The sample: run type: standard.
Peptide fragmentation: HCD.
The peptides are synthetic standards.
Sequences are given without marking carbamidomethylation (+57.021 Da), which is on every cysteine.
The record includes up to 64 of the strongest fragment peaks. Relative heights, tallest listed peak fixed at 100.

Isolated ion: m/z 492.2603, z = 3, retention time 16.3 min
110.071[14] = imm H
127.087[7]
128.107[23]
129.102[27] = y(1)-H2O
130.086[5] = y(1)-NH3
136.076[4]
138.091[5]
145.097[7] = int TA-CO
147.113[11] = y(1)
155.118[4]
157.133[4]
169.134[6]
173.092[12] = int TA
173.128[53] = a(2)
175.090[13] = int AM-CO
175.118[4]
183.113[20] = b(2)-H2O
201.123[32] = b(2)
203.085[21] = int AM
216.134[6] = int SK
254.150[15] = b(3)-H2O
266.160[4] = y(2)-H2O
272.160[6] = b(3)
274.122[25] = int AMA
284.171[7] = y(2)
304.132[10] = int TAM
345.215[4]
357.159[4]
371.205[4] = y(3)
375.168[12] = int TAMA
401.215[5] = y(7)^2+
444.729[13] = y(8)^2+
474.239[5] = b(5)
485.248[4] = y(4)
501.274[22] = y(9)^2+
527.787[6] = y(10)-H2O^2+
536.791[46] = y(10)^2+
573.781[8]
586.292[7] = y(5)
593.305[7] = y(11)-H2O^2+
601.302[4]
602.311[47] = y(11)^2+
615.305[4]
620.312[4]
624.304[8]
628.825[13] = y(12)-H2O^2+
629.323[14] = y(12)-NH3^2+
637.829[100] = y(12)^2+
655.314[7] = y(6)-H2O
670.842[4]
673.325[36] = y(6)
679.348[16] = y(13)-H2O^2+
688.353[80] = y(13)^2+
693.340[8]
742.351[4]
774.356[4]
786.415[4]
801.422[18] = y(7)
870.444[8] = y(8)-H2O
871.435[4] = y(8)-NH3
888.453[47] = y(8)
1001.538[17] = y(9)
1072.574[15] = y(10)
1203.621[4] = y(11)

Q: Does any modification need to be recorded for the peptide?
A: No modifications to list.

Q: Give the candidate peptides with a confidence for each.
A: VTAMALSKSTNSHK
Reliability: confident, 99%
Other possibilities: none

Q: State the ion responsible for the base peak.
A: Ion: y(12)^2+. m/z: 637.829. Corresponds to the last 12 residues (AMALSKSTNSHK), charge 2+.

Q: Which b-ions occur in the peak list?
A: b2, b3 and b5.

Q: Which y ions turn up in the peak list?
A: y1, y2, y3, y4, y5, y6, y7, y8, y9, y10, y11, y12 and y13.